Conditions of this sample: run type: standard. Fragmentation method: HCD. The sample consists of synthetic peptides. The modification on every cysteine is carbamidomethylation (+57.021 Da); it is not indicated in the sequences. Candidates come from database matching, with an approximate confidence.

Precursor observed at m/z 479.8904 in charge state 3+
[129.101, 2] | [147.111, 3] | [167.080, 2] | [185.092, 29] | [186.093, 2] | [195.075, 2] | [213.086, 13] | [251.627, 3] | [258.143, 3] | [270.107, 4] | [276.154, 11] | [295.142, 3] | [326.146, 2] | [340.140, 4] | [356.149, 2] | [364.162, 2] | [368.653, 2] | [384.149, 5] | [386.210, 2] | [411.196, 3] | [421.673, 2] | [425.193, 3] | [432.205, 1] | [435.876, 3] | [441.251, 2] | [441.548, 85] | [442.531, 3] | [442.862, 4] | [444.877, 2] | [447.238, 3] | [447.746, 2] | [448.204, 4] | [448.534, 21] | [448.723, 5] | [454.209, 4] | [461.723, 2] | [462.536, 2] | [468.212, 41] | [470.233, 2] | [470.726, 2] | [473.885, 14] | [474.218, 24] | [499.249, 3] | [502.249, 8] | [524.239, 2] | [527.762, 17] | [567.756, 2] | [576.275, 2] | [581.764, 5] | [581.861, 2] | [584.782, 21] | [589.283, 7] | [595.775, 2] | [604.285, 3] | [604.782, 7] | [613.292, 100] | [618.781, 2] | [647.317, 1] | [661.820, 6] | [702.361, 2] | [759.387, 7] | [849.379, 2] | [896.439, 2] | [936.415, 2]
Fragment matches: y1 = 147.111, y2 = 276.154, y4 = 502.249, y4 2+ = 251.627, y5 = 589.283, y5 2+ = 295.142, y6 = 702.361, y7 = 759.387, y8 = 896.439, y8 2+ = 448.723, y9 2+ = 499.249, y10 2+ = 527.762, y11 2+ = 584.782, y12 2+ = 613.292, y13 2+ = 661.820, y13 3+ = 441.548, b2 = 213.086, b3 = 270.107, b4 = 384.149, b7 2+ = 340.140, b8 2+ = 368.653, b9 = 849.379, b9 2+ = 425.193, b10 = 936.415, b12 2+ = 581.764, y1-H2O = 129.101, y2-H2O = 258.143, y11-NH3 2+ = 576.275, y12-H2O 2+ = 604.285, y12-NH3 2+ = 604.782, b2-H2O = 195.075, a2 = 185.092, p-H2O 3+ = 473.885, p-NH3 3+ = 474.218, int(PGNG) = 326.146, a2 isotope = 186.093
Top hit: DPGNGTHGLSPEEK
P(correct): 99%
Competing matches: none in contention
Observed mass: 1436.649 Da
Residues the ladder does not order: P11-E12